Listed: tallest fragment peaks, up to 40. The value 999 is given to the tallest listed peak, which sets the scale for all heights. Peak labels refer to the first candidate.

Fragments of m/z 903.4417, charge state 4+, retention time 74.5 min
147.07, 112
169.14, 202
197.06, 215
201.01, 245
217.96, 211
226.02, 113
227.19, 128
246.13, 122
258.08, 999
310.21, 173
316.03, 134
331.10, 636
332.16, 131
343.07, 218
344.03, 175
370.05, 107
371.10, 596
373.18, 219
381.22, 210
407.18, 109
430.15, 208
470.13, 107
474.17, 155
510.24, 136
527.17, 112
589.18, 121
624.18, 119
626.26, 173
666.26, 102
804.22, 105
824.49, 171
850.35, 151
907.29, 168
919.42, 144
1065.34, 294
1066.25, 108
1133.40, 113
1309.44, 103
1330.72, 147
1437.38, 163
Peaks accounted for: y1 +K 147.07, y2 +V 246.13, y5(2+) +VAV 258.08, y9 919.42, y12 +PE(cam)K 1330.72, y15(2+) +TDT 824.49, y21(2+) 1133.40, b2 +C(cam)G 217.96, b3 +L 331.10, b4 +V 430.15, b5 +P 527.17, b6 +V 626.26
Proposed sequence: C(cam)GLVPVLAENYENEGTGC(cam)TDTPE(cam)KGYLAVAVVK [doubtful]; or C(cam)GLVPVLAENYENEGTGC(cam)TDTPEK(cam)GYLAVAVVK [doubtful]

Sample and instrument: Peptides were generated by digestion with trypsin. Which fragmentation method? HCD. The fragment scans are low resolution (about ±0.5 m/z).